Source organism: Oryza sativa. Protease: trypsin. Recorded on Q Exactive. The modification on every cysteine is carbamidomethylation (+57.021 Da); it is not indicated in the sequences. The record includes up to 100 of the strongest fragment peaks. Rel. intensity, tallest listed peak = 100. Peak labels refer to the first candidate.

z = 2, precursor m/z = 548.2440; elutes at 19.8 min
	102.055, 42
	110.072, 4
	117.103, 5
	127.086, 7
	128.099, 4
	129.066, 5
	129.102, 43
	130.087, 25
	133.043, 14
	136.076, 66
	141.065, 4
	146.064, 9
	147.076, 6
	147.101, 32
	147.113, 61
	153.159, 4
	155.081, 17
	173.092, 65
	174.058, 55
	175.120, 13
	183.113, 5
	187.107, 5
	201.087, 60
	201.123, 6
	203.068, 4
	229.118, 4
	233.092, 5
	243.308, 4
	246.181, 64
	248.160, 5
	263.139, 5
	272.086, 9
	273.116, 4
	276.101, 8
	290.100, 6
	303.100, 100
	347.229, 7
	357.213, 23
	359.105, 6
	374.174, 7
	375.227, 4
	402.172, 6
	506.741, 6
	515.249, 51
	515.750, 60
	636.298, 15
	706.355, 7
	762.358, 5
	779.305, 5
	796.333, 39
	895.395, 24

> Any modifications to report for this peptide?
No.

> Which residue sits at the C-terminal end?
Lysine, written K.

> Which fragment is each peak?
147.113  y1 +K
347.229  y3 +SL
636.298  y5 +CE
796.333  y6 +C
895.395  y7 +V
201.087  b2 +AE
129.102  y1-18
130.087  y1-17
779.305  y6-17
173.092  a2
102.055  Imm-E
133.043  Imm-C(cam)

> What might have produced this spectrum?
AEVCCESLK 0.99

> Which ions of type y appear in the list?
y1, y3, y5, y6 and y7.